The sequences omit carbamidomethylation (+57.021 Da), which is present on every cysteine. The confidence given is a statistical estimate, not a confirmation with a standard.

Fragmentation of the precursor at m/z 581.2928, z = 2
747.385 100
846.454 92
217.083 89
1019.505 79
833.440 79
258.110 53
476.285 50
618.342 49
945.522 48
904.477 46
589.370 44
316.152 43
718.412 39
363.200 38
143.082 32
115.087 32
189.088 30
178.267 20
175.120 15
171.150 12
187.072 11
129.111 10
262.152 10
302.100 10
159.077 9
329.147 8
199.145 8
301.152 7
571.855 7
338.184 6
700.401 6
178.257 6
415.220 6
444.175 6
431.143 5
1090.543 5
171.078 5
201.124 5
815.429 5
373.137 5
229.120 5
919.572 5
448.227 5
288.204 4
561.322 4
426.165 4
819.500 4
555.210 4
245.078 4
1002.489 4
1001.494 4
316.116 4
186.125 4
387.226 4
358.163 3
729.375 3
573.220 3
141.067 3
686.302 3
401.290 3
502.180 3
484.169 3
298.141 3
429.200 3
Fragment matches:
115.087  a2
143.082  b2
159.077  int(AD-28)
171.078  int(TS-18)
175.120  y1
187.072  int(AD)
189.088  int(TS)
245.078  int(DE)
258.110  b3
262.152  y2
301.152  a4
302.100  int(DAD)
316.116  int(ADE)
329.147  b4
358.163  int(DEL)
363.200  y3
373.137  int(ADAD)
426.165  b5-18
429.200  int(ADEL)
431.143  int(DADE)
444.175  b5
476.285  y4
555.210  b6-18
573.220  b6
589.370  y5
686.302  b7
700.401  y6-18
718.412  y6
815.429  y7-18
833.440  y7
904.477  y8
1001.494  y9-18
1002.489  y9-18 isotope
1019.505  y9
1090.543  y10
Peptide: AADADELLTSR
Estimated probability: 0.99
Modified residues: none | Formula: C47H80N14O20 | Matched intensity: 55% | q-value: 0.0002 | Neutral mass: 1160.571 Da
Another precursor seems to contribute: SEVVEGCIIR, charge 2, m/z 581.30; its peaks: b2 217.083, y2 288.204, b3 316.152, y3 401.290, b4 415.220, y4 561.322, y5 618.342, y6 747.385, y7 846.454, y8 945.522

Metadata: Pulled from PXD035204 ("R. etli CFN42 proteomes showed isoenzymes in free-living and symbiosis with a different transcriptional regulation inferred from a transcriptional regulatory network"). Taxon: Rhizobium etli CFN 42. Recorded for this sample: strain: CFN42; material: bacteroids from root nodules; setting: symbiosis with Phaseolus vulgaris; time: 18 days post-inoculation. Enzymatic digestion was performed using trypsin. Instrument: LTQ; fragmentation: HCD.